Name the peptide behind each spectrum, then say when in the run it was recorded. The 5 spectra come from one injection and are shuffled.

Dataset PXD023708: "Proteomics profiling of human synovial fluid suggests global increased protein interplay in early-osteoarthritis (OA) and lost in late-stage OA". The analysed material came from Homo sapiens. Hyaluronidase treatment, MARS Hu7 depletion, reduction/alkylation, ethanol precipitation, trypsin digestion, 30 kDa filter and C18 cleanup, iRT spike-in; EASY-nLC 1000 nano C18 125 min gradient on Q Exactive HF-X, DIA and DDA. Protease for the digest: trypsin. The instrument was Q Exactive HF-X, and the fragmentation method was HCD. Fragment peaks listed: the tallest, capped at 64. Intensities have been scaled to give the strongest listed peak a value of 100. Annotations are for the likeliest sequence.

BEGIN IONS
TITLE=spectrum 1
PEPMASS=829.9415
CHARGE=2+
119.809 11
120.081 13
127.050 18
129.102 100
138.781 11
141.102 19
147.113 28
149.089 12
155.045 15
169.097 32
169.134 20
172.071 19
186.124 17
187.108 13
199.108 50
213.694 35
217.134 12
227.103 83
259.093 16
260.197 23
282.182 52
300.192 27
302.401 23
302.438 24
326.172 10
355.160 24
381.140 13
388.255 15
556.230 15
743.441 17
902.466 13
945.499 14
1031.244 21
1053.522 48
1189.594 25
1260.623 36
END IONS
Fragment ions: y1 +K (147.113); y2 +L (260.197); y4 +GA (388.255); y11 (1189.594); y12 +A (1260.623); b2 +VS (187.108); b3 +L (300.192); y1-H2O (129.102); b2-H2O (169.097); b3-H2O (282.182); immonium F (120.081)
Top hit: VSLVADENPFAQGALK (confident)
Retention time: 83.0 min

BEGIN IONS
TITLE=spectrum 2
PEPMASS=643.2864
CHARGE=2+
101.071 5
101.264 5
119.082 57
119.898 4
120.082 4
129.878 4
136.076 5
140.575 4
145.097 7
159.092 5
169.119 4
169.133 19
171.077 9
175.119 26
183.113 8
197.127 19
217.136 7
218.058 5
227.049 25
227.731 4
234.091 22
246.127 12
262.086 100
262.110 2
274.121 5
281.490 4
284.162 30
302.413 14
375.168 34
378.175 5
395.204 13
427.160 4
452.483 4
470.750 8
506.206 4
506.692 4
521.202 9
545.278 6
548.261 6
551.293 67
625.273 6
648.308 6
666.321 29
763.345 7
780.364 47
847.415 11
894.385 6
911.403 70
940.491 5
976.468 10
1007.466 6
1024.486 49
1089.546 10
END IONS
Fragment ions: y1 +R (175.119); y3 +GY (395.204); y5 +GV (551.293); y6 +N[+0.9840] (666.321); y7 +N (780.364); y8 +M (911.403); y9 +I (1024.486); b2 +TC[+57.0215] (262.086); b3 +I (375.168); b4 +M (506.206); y3-NH3 (378.175); y8-NH3 (894.385); y9-NH3 (1007.466); a2 (234.091); C[+57.0215]I-CO internal (246.127); C[+57.0215]I internal (274.121); immonium Y (136.076)
Top hit: TC[+57.0215]IMNN[+0.9840]GVGYR (confident)
Retention time: 37.7 min

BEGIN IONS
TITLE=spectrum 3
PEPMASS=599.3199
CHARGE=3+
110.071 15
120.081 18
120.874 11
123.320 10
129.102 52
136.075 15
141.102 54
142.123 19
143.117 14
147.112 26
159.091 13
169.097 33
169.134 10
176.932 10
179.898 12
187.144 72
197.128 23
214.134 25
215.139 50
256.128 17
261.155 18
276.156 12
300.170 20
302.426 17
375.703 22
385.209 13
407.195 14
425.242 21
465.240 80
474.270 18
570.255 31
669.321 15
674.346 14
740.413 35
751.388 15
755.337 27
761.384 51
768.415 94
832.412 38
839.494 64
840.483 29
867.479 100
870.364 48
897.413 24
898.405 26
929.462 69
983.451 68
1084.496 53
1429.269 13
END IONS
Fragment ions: y1 +K (147.112); y2 +N (261.155); y4 +NV (474.270); y6 +AE (674.346); y7 +S (761.384); y8 +A (832.412); y9 +P (929.462); y9²⁺ (465.240); b6 (768.415); b7 +V (867.479); y1-H2O (129.102); b6-NH3 (751.388); b6-H2O²⁺ (375.703); b7-H2O²⁺ (425.242); PAS internal (256.128); immonium W (159.091)
Top hit: QWRPSLVPASAENVNK (confident)
Retention time: 45.5 min

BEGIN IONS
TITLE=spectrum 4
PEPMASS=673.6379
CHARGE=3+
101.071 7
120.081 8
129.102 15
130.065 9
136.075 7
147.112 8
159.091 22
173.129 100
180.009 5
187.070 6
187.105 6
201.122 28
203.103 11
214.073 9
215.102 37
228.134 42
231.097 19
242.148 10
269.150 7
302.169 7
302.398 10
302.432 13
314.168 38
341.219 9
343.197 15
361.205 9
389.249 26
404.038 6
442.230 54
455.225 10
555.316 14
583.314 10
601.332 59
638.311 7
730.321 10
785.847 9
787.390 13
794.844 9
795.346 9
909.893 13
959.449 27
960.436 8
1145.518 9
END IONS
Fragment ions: y1 +K (147.112); y3 +NK (389.249); y5 +PN[+0.9840] (601.332); y7 +GE (787.390); y9 +GD (959.449); y10 +W (1145.518); y13²⁺ +AEN (730.321); y14²⁺ +E (794.844); y16²⁺ +TE (909.893); b2 +SL (201.122); b3 +T (302.169); y1-H2O (129.102); y14-H2O²⁺ (785.847); a2 (173.129); GE internal (187.070); TE-CO internal (203.103); TE internal (231.097); PN[+0.9840]NK internal (455.225); immonium W (159.091); y14²⁺ isotope (795.346)
Top hit: SLTEEAENWGDGEPN[+0.9840]NKK (fairly confident)
Retention time: 43.9 min

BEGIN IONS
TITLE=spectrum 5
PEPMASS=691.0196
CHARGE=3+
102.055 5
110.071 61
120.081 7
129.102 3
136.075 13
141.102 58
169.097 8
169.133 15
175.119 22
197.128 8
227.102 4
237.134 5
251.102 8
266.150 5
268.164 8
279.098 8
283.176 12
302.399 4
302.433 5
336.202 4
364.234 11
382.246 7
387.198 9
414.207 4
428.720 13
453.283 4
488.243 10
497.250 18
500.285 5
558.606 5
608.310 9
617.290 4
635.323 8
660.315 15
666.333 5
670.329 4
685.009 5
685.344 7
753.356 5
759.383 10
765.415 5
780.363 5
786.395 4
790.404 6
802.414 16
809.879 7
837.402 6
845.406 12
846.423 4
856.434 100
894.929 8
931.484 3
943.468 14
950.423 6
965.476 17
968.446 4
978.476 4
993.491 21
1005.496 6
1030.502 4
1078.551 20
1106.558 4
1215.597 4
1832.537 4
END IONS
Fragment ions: y1 +R (175.119); y3 +PD (387.198); y4 +L (500.285); y5 +C[+57.0215] (660.315); y6 +V (759.383); y7 +P (856.434); y7²⁺ (428.720); y8 +H (993.491); y8²⁺ (497.250); y9 +I (1106.558); y10²⁺ +Y (635.323); y13²⁺ +FSD (809.879); y14²⁺ +A (845.406); y15²⁺ +V (894.929); y16²⁺ +P (943.468); b2 +K[+57.0215]P (283.176); b3 +V (382.246); b4 +A (453.283); b7 +FSD (802.414); b8 +Y (965.476); b9 +I (1078.551); b10 +H (1215.597); b10²⁺ (608.310); b13²⁺ +PVC[+57.0215] (786.395); y8-H2O²⁺ (488.243); b2-NH3 (266.150); b3-H2O (364.234); p-H2O³⁺ (685.009); p-NH3³⁺ (685.344); PV-CO internal (169.133); PV internal (197.128); DY-CO internal (251.102); PVA internal (268.164); DY internal (279.098); PVAFSD internal (617.290); immonium H (110.071); immonium F (120.081); immonium Y (136.075)
Top hit: K[+57.0215]PVAFSDYIHPVC[+57.0215]LPDR (fairly confident)
Retention time: 70.4 min